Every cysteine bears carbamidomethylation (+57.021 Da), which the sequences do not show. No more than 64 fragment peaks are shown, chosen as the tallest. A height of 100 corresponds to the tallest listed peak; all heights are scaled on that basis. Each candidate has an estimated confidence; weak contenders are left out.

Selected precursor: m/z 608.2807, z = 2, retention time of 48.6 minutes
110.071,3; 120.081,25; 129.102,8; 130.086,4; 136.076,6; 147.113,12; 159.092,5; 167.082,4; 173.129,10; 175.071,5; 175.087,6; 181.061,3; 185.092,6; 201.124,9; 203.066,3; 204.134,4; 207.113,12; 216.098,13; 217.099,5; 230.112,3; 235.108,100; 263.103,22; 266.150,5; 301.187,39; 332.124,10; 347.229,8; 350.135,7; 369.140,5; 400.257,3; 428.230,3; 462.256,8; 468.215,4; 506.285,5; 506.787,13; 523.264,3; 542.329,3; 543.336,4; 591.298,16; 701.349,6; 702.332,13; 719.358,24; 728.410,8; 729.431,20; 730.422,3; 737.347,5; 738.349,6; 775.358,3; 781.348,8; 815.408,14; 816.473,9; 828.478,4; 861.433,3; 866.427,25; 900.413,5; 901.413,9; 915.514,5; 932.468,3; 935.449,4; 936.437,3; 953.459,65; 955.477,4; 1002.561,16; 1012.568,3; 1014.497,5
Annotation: F immonium (120.081) | y1-H2O (129.102) | y1-NH3 (130.086) | y1 (147.113) | internal-SL-CO (173.129) | internal-SL (201.124) | a2 (235.108) | b2 (263.103) | b3-H2O (332.124) | y3 (347.229) | b3 (350.135) | y4 (462.256) | y5 (591.298) | y6-H2O (701.349) | y6-NH3 (702.332) | y6 (719.358) | y7 (866.427) | y8-H2O (935.449) | y8-NH3 (936.437) | y8 (953.459)
ID: DFSFQEDSLK 99%
Mods: none; Elemental formula: C54H78N12O20; Calculated monoisotopic mass: 1214.5455 Da; Share of listed intensity explained: 56%; Bonds covered: 7 of 9; Protein: Utrophin (Utrn, E9Q6R7); Observed mass: 1214.547 Da
Probable second peptide in the scan: DSPSVWAAVPGK (2+), giving b2 (203.066) | y2 (204.134) | y3 (301.187) | y4 (400.257) | y6 (542.329) | y7 (728.410)

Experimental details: The biological source of the sample is Mus musculus. Conditions of this sample: material: primary myoblasts; genotype: floxed control (Tnf flox); time: 2 days differentiation; extract: nuclear protein fraction. Enzyme: trypsin. Run on Orbitrap Exploris 480, fragmented with HCD.